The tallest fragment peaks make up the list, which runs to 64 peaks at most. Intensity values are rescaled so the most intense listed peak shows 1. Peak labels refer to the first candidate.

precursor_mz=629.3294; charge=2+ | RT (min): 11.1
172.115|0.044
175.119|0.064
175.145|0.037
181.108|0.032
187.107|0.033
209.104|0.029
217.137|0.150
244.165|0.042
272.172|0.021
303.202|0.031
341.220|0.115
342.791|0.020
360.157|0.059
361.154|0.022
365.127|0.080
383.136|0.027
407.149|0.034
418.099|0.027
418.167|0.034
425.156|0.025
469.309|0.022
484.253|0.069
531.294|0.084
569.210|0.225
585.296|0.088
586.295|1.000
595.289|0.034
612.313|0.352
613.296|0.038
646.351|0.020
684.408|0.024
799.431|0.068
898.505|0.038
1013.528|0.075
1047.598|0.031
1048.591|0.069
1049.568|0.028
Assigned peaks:
- a2, 217.137
- y3, 341.220
- y9, 1013.528
- y7, 799.431
- b3, 360.157
- y2, 244.165
- y8, 898.505
- y6, 684.408
- y4, 469.309
Peptide: MLDVDSQKPPK
Match confidence: secure
Other contenders: none found
Elemental formula: C54H92N14O18S; Bonds covered: 7 of 10; Source protein: Cytochrome c oxidase subunit (COX6B2, M3Y833); Location: 1-11; Residues the ladder does not order: M1-L2, S6-Q7, P10-K11

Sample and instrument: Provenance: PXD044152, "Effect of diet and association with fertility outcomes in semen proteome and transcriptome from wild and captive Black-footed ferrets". The sample was sourced from Mustela nigripes. Semen pellets lysed in RIPA buffer with protease/phosphatase inhibitors; S-Trap tryptic digestion; C18 nanoLC (60 min) on Orbitrap Exploris 480, data-dependent top-30 HCD acquisition; label-free quantification with MSFragger/IonQuant. Sample details: material: semen (pooled by diet group); method: C18 nanoLC 60 min, Orbitrap Exploris 480, data-dependent acquisition. Cleaved with trypsin.